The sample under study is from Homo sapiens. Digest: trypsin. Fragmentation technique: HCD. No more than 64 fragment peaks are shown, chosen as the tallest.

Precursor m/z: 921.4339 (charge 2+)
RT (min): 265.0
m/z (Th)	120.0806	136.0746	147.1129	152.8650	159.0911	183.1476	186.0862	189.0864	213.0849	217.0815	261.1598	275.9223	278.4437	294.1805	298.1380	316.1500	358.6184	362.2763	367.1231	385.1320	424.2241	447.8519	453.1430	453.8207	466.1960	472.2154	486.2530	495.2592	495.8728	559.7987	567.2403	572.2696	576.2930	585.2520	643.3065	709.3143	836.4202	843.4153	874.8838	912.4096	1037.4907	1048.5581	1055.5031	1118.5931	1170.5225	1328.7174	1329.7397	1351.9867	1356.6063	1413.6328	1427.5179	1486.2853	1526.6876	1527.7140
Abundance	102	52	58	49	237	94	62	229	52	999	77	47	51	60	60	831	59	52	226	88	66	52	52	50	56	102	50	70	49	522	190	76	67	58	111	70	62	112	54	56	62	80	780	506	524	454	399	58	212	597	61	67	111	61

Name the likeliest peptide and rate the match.
SEVLGWDPDSLADYFK - 99%

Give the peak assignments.
147.1129 (y1) | 294.1805 (y2) | 572.2696 (y4) | 643.3065 (y5) | 843.4153 (y7) | 1055.5031 (y9) | 1170.5225 (y10) | 1356.6063 (y11) | 1413.6328 (y12) | 217.0815 (b2) | 316.1500 (b3) | 486.2530 (b5) | 1037.4907 (y9-H2O) | 298.1380 (b3-H2O) | 189.0864 (a2) | 213.0849 (int(DP)) | 472.2154 (int(LGWD)) | 120.0806 (imm(F)) | 136.0746 (imm(Y)) | 159.0911 (imm(W))

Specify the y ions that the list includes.
y1, y2, y4, y5, y7, y9, y10, y11 and y12.